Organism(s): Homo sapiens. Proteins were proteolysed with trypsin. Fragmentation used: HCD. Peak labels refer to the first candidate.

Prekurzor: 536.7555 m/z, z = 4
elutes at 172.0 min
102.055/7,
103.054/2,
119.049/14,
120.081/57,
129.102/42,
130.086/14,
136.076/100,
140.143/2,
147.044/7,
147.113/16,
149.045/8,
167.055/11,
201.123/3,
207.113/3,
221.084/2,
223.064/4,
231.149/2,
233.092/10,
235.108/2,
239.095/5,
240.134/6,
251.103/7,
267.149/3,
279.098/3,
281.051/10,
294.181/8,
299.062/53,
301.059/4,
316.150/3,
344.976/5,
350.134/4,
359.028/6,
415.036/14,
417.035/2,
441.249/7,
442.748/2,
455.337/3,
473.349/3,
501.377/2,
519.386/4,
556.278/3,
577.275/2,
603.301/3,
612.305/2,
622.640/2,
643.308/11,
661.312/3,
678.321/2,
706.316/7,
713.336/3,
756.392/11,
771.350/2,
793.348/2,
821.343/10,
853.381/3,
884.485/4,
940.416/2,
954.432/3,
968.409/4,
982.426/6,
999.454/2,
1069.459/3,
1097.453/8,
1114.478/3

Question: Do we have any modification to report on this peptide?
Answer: No, nothing to report.

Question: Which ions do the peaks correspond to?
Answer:
147.113  y1 +K
294.181  y2 +F
441.249  y3 +F
556.278  y4 +D
643.308  y5 +S
756.392  y6 +L
884.485  y7 +K
442.748  y7²⁺
622.640  y15³⁺
279.098  b2 +YD
999.454  b16²⁺
129.102  y1-H2O
130.086  y1-NH3
251.103  a2
201.123  int. LS
316.150  int. LSD
350.134  int. SDF
102.055  imm(E)
120.081  imm(F)
136.076  imm(Y)

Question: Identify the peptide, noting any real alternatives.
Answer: YDGFRESEFEKLSDFFK
Confidence in the match: confident

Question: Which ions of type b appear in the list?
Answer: b2 and b16.